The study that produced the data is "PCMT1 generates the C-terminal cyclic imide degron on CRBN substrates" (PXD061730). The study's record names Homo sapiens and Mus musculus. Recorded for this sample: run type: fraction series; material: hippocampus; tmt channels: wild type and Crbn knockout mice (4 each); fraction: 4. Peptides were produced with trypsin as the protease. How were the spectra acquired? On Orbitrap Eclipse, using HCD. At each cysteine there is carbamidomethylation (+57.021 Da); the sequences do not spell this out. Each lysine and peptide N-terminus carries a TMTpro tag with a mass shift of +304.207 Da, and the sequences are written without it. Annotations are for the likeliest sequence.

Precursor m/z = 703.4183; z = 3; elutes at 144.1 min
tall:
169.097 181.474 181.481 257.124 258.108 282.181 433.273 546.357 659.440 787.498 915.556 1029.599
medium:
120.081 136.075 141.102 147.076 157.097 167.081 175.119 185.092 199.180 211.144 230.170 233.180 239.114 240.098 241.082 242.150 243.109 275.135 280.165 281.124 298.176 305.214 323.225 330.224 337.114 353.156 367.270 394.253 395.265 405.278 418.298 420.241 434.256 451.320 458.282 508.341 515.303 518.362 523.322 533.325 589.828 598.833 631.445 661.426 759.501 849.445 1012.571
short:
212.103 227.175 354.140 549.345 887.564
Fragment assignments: [(546.36, "b(2)"), (659.44, "b(3)"), (433.27, "b(1)"), (257.12, "y(2)-H2O"), (787.50, "b(4)"), (282.18, "int LPA"), (169.10, "int PA"), (1029.60, "b(6)"), (258.11, "y(2)-NH3"), (915.56, "b(5)"), (147.08, "y(1)"), (242.15, "int IQ"), (305.21, "cleaved tag"), (167.08, "int PS-H2O"), (298.18, "int PSL"), (518.36, "a(2)"), (280.17, "int PSL-H2O"), (141.10, "int PA-CO"), (395.27, "int LLPA"), (243.11, "int QN"), (275.14, "y(2)"), (185.09, "int PS"), (405.28, "a(1)"), (1012.57, "b(6)-NH3"), (759.50, "a(4)"), (631.45, "a(3)"), (199.18, "int II-CO"), (157.10, "int PS-CO"), (211.14, "int LP"), (523.32, "int PALLQ"), (212.10, "int NP"), (887.56, "a(5)"), (227.18, "int II")]
Interpretation: QIIQQNPSLLPALLQQ, probability 0.99
Mods: only the fixed ones | Molecular formula: C89[13C]7H163N23[15N]2O27 | Mass error: +0.2 ppm | Explained intensity: 69% | Cleavages seen: 8 of 15